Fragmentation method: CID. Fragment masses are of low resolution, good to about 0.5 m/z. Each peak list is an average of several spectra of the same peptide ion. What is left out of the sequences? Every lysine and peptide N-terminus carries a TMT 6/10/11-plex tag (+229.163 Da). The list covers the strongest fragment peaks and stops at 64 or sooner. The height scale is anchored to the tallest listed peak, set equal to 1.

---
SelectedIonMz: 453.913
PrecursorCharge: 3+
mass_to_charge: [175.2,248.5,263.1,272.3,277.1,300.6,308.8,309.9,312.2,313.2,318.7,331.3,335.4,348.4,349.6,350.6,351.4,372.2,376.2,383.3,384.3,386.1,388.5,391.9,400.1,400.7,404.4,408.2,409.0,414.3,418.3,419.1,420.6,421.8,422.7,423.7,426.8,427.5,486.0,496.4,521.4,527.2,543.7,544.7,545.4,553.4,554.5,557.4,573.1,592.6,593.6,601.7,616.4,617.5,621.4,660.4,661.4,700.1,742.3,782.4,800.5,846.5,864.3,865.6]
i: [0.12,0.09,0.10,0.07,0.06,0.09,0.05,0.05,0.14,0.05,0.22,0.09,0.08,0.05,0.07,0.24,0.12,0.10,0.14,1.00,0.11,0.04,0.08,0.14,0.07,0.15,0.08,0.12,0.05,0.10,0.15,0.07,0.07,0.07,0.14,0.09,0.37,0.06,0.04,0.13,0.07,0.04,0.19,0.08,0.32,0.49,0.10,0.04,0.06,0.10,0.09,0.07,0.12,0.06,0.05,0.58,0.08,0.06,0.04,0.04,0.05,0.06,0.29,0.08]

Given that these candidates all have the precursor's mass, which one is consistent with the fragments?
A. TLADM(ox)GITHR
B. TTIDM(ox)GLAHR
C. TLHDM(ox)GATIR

The peptide is TTIDM(ox)GLAHR (B). In terms of matched b and y ions, the counts are 5 for A, 15 for B and 6 for C.

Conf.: almost certain, 99%
Explained peaks: 175.2 is y(1), 312.2 is y(2), 383.3 is y(3), 496.4 is y(4), 553.4 is y(5), 277.1 is y(5)++, 350.6 is y(6)++, 408.2 is y(7)++, 331.3 is b(1), 545.4 is b(3), 660.4 is b(4), 414.3 is b(2)-H2O, 846.5 is b(6)-H2O, 404.4 is b(5)++ or a(2), 384.3 is y(3) iso1, 554.5 is y(5) iso1, 661.4 is b(4) iso1